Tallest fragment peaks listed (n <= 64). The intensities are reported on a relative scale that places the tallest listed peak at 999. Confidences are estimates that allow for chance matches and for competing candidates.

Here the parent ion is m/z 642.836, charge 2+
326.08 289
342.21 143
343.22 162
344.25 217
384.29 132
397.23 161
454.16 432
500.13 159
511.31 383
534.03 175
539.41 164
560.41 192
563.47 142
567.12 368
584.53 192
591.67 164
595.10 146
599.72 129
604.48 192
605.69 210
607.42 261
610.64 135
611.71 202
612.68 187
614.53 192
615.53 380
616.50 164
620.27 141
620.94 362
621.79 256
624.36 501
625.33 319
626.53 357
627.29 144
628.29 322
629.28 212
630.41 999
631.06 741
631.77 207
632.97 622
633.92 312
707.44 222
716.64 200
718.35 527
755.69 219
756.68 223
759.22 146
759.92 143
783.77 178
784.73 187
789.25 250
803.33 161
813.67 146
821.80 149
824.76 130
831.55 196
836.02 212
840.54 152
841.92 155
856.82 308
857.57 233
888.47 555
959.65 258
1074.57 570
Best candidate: [+26.0157]-LADAGLAEEELK
Estimated probability: 0.40
Peaks accounted for:
- y6, 718.35
- y7, 831.55
- y8, 888.47
- y9, 959.65
- y10, 1074.57
- b3, 326.08
- b4, 397.23
- b5, 454.16
- b6, 567.12
- b7-H2O, 620.27

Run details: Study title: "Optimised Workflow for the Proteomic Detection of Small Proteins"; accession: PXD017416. The sample under study is from Bacillus subtilis subsp. subtilis str. 168. Sample conditions: strain: 168 trp+; material: cells (intracellular proteins); extract: Lys-C digest; method: LTQ Orbitrap Elite, CID. MS/MS fragmentation: CID. Fragments were measured at unit resolution, so match them within 0.5 m/z.